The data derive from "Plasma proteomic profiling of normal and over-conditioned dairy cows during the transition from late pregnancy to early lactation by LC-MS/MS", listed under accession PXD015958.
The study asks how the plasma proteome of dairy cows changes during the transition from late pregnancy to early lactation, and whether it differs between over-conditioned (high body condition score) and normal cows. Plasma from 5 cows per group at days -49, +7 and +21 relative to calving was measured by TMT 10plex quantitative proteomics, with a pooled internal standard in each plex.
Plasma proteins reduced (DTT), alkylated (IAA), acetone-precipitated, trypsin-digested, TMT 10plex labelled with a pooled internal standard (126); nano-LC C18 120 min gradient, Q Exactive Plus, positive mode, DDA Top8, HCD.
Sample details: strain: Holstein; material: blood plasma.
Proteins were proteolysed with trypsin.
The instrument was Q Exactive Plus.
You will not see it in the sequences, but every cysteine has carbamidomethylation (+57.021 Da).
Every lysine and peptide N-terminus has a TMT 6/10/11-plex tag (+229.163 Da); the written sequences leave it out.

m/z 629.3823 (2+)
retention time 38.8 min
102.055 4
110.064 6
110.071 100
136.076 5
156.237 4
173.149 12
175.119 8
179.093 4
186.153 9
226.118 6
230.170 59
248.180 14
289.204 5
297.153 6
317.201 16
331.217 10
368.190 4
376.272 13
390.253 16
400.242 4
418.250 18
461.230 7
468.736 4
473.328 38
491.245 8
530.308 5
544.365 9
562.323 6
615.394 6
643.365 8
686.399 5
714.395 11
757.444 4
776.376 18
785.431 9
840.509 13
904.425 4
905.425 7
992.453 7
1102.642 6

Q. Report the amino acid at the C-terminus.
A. It is lysine (K).

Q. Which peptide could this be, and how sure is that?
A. STPQAAPK [99%]

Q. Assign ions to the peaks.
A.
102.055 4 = ?
110.064 6 = ?
110.071 100 = ?
136.076 5 = ?
156.237 4 = ?
173.149 12 = ?
175.119 8 = ?
179.093 4 = ?
186.153 9 = ?
226.118 6 = ?
230.170 59 = tag ion
248.180 14 = ?
289.204 5 = a1
297.153 6 = PQA internal
317.201 16 = b1
331.217 10 = ?
368.190 4 = PQAA internal
376.272 13 = y1
390.253 16 = a2
400.242 4 = b2-18
418.250 18 = b2
461.230 7 = ?
468.736 4 = ?
473.328 38 = y2
491.245 8 = ?
530.308 5 = ?
544.365 9 = y3
562.323 6 = ?
615.394 6 = y4
643.365 8 = b4
686.399 5 = a5
714.395 11 = b5
757.444 4 = ?
776.376 18 = ?
785.431 9 = b6
840.509 13 = y6
904.425 4 = ?
905.425 7 = ?
992.453 7 = ?
1102.642 6 = ?

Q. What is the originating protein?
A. Carboxypeptidase N catalytic chain (CPN1, Q2KJ83), residues 418 to 425.